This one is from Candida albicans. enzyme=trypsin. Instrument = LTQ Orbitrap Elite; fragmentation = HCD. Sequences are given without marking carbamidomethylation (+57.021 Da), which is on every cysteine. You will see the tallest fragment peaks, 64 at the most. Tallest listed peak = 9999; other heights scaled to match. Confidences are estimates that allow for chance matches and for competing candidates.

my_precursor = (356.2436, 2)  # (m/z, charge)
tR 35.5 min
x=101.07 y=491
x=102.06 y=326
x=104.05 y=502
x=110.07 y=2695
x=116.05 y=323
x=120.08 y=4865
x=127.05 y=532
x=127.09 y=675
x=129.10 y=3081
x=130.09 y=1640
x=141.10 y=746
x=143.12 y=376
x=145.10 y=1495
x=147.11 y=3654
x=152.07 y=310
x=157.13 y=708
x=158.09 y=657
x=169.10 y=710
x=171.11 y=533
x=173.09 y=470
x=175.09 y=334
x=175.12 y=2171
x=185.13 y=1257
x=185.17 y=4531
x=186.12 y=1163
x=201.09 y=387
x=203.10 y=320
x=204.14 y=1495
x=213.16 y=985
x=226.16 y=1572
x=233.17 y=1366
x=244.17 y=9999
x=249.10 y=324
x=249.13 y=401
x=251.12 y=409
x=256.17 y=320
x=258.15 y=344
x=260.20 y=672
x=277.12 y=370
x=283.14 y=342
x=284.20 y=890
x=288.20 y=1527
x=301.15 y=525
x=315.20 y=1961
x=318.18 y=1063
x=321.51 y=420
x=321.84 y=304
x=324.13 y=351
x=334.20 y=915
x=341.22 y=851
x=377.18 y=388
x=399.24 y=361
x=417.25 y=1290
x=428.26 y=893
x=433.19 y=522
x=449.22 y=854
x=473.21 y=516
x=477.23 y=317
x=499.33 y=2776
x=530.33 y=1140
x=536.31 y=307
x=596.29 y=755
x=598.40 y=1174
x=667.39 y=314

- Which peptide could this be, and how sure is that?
  IVALAPK
Match probability: 0.99
Alternatives: none close

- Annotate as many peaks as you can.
  y1: 147.11
y2: 244.17
y3: 315.20
y5: 499.33
y6: 598.40
b2: 213.16
b3: 284.20
y1-H2O: 129.10
y1-NH3: 130.09
y2-H2O: 226.16
a2: 185.17
int ALA: 256.17